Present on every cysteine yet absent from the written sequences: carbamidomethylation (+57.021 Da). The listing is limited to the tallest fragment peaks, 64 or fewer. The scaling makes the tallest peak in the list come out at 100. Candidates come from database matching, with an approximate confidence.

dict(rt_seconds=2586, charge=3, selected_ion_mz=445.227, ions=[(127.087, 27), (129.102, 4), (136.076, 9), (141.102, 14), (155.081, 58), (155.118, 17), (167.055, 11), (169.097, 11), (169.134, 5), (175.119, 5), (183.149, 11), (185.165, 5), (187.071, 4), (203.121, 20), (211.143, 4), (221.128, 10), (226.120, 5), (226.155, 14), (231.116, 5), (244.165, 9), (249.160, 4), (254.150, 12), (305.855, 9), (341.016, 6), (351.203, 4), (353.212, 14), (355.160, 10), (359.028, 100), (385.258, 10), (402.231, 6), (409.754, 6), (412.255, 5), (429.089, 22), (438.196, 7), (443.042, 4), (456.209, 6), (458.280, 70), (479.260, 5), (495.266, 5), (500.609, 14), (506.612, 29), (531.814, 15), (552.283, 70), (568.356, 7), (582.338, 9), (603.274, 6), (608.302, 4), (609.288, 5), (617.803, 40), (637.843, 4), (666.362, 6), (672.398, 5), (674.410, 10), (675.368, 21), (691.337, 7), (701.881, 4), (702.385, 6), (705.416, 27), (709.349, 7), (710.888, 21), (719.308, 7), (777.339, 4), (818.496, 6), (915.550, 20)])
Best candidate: VMNADRFDLPR - high, 99%
Theoretical neutral mass: 1332.6609 Da; Backbone bonds with an ion: 6 of 10; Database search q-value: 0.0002; Source protein: Catalase-peroxidase (katG, P73911); Order not fixed by the main ion series: A4-D5, R6-D8, L9-P10
Peak assignments: 552.283 y9++, 617.803 y10++, 203.121 a2, 385.258 y3, 402.231 y6++, 495.266 y8++, 175.119 y1, 609.288 y10-NH3++, 231.116 b2

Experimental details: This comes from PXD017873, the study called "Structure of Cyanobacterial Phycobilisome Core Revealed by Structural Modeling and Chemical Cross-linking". The sample comes from Synechocystis sp. PCC 6803 substr. GT-S. The sample: treatment: BS3 chemical cross-linking. Digestion protease: trypsin. Spectrometer: Q Exactive HF.